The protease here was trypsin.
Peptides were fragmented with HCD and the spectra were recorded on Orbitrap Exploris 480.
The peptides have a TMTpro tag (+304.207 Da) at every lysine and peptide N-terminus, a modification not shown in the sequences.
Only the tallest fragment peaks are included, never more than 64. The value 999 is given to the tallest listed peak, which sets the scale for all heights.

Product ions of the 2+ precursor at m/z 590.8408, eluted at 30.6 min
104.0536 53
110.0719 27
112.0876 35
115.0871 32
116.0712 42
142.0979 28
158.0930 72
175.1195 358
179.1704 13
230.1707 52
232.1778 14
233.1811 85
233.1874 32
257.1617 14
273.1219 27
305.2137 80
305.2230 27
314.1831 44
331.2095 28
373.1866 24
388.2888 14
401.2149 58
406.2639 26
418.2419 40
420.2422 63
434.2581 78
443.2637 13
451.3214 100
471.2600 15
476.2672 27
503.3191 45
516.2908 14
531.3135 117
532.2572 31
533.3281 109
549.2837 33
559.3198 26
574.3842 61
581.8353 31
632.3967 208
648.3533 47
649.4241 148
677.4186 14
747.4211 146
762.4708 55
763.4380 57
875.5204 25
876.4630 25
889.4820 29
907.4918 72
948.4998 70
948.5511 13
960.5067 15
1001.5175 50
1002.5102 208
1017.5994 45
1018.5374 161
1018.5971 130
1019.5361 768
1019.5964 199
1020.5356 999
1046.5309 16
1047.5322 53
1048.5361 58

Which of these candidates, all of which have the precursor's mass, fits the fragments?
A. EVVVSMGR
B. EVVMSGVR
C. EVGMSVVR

B, i.e. EVVMSGVR. Match counts for b and y ions: 7 for A, 11 for B and 6 for C.

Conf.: 0.99
Fragment annotation: Imm-M = 104.0536, Imm-R-NH3 = 112.0876, y1-NH3 = 158.0930, y1 = 175.1195, y2-NH3 = 257.1617, intact tag = 305.2137, y3-NH3 = 314.1831, y3 = 331.2095, y4-NH3 = 401.2149, a1 = 406.2639, y4 = 418.2419, b1 = 434.2581, y5-NH3 = 532.2572, b2 = 533.3281, y5 = 549.2837, p-H2O^2 = 581.8353, b3 = 632.3967, y6 = 648.3533, y7 = 747.4211, b4 = 763.4380, b6-H2O = 889.4820, b6 = 907.4918